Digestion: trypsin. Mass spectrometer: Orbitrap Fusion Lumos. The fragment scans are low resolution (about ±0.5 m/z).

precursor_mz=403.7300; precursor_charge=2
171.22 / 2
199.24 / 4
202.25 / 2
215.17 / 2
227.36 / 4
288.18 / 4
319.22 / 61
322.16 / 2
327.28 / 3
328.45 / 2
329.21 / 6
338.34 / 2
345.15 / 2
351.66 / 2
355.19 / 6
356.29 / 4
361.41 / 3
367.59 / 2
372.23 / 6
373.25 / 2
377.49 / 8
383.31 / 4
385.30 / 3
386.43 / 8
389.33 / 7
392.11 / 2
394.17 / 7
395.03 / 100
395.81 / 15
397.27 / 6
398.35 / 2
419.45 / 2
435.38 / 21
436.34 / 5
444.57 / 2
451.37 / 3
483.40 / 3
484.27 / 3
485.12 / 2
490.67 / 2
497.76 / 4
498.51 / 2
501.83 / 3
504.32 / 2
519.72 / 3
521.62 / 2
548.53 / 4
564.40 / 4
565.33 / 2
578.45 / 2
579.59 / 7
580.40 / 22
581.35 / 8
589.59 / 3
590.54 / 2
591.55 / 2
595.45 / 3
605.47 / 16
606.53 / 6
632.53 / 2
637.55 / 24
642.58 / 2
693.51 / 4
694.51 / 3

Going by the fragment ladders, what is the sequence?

For precursor m/z 403.7300 and charge 2+: neutral mass 805.445 Da.

y-ion series, C-terminus onward, starting at 19.018 (water plus a proton):
y2 288.18: +269.16 = possibly L/I + R (order not shown)
y3 435.38: +147.20 = F
y4 548.53: +113.15 = L/I
y5 605.47: +56.94 = G
Remaining mass between the last y ion and MH+: 200.98 = possibly N + S (order not shown)

From a start of one proton (1.007), the b ions read from the N-terminal end:
b2 202.25: +201.24 = possibly N + S (order not shown)
b4 372.23: +169.98 = possibly A + V, or G + L/I (order not shown)
b6 632.53: +260.30 = possibly E + M, or F + L/I, or L/I + M(+15.99), or P + Y (order not shown)
From the final b ion to the whole peptide (MH+ minus water): 155.91 = R

The complement of y 288.18 lies 113.25 from b 632.53: L/I

From these steps alone: (201.24 Da)GLFLR. Each L may be isoleucine.

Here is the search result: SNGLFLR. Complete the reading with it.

SN weighs 201.075, for the gap of 201.24.
Peptide mass: 805.445 Da (calculated).

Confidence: good, 95%
Peak assignments:
202.25: b2
288.18: y2
355.19: b4-NH3
372.23: b4
373.25: b4 isotope
395.03: parent-H2O++
435.38: y3
436.34: y3 isotope
548.53: y4
605.47: y5
606.53: y5 isotope
632.53: b6